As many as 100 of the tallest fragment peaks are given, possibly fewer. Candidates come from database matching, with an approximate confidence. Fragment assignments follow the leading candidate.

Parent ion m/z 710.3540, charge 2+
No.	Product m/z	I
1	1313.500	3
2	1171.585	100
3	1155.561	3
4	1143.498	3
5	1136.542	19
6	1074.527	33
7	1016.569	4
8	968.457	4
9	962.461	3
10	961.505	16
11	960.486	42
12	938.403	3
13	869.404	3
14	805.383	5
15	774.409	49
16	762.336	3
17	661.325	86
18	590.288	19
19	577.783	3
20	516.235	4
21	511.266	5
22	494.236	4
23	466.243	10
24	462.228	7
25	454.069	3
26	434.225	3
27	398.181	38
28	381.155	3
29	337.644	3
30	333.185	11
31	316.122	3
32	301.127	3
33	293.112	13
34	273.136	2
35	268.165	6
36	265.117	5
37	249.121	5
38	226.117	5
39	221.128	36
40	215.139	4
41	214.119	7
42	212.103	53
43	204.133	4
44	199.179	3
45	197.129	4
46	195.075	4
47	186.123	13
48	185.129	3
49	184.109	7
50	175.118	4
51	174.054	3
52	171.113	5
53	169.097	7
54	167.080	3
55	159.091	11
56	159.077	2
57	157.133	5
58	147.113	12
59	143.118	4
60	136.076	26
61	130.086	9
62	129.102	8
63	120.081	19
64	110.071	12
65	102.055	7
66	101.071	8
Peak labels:
175.118,y1
333.185,y3
462.228,y4
590.288,y5
661.325,y6
774.409,y7
960.486,y8
1074.527,y9
1171.585,y10
249.121,b2
577.783,y10-17(2+)
221.128,a2
157.133,int(IA-28)
159.077,int(SA)
184.109,int(PN-28)
185.129,int(IA)
212.103,int(PN)
273.136,int(NW-28)
301.127,int(NW)
398.181,int(PNW)
511.266,int(PNWI)
101.071,immonium Q
102.055,immonium E
120.081,immonium F
159.091,immonium W
Best match: TFPNWIAQESAR
Certainty: 0.99
PTMs: none
Theoretical neutral mass: 1418.6943 Da
Backbone bonds with an ion: 9 of 11
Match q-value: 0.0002
Precursor neutral mass: 1418.693 Da
Order taken from the database: T1-F2, S10-A11

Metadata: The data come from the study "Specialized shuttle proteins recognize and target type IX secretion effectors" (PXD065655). The material is from Flavobacterium johnsoniae. The sample: strain: CJ1827 (streptomycin-resistant derivative of ATCC 17061); material: cell lysate; medium: Casitone Yeast Extract (CYE); extract: anti-GFP co-immunoprecipitation after DSSO cross-linking. Proteins were cut into peptides with trypsin. Run on Q Exactive Plus. Processing: isotope clusters collapsed and converted to charge 1; other peaks left as measured.